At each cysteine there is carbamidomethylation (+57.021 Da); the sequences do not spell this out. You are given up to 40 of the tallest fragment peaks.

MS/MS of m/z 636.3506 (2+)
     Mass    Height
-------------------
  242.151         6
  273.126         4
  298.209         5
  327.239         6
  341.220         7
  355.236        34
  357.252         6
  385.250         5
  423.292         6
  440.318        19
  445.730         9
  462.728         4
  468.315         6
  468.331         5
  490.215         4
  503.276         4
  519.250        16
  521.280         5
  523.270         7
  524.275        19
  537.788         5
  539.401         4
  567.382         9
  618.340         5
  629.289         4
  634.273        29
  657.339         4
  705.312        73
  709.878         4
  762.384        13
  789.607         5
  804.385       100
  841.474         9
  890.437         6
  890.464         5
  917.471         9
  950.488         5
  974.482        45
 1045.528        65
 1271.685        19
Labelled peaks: 519.25 is y5, 634.27 is y6, 705.31 is y7, 804.39 is y8, 917.47 is y9, 974.48 is y10, 1045.53 is y11, 523.27 is y11(2+), 298.21 is b3, 355.24 is b4, 468.32 is b5, 567.38 is b6, 327.24 is a4, 440.32 is a5, 1271.69 is parent, 242.15 is internal LAG, 341.22 is internal AGIV
Peptide candidates:
  LLAGIVADETGGR, probability 99%
Mods: none; Monoisotopic mass: 1270.6881 Da; Matched intensity: 77%; Cleavages seen: 7 of 12; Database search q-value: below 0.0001; Source protein: Zinc-dependent metalloprotease, MMP subfamily 2 (CCNA_03467, A0A0H3CF07); Position in protein: 790-802; Organism: Caulobacter vibrioides; Observed mass: 1270.687 Da; Residues the ladder does not order: E9-R13

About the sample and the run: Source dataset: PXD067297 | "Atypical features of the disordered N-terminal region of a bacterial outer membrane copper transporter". Derived from Caulobacter vibrioides NA1000. Sample conditions: strain: NA1000; medium: PYE. Protein digestion was performed with trypsin. MS used: timsTOF Pro.